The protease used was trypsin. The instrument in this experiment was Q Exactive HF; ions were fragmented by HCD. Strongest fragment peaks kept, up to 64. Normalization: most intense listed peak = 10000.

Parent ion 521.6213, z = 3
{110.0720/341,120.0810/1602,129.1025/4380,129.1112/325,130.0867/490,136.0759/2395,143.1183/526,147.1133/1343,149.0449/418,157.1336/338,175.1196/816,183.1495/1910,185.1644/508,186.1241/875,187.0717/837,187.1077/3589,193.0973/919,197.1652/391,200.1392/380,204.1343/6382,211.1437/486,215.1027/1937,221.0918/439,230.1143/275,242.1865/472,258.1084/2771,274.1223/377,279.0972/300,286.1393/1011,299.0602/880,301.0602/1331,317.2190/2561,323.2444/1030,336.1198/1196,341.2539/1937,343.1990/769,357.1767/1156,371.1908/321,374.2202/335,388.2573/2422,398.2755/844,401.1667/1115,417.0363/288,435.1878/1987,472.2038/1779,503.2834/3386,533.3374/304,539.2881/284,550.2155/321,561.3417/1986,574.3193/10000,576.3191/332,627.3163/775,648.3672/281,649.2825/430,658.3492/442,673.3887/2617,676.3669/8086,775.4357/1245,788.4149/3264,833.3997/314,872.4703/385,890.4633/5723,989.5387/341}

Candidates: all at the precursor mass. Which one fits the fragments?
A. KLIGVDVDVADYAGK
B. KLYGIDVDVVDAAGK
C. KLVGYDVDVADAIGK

Option C: KLVGYDVDVADAIGK.

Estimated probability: 99%
Assigned peaks:
ion	m/z
y1-18	129.1025
y1-17	130.0867
Imm-Y	136.0759
y1	147.1133
y2-18	186.1241
AD internal	187.0717
y2-17	187.1077
GY-28 internal	193.0973
y2	204.1343
DV internal	215.1027
GY internal	221.0918
b2	242.1865
ADA internal	258.1084
YD internal	279.0972
DVA internal	286.1393
y3	317.2190
b3-18	323.2444
GYD internal	336.1198
b3	341.2539
VADA internal	357.1767
ADAI internal	371.1908
y4	388.2573
b4	398.2755
DVAD internal	401.1667
VGYD internal	435.1878
y5	503.2834
b5	561.3417
y6	574.3193
y7	673.3887
b6	676.3669
b7	775.4357
y8	788.4149
b8	890.4633
b9	989.5387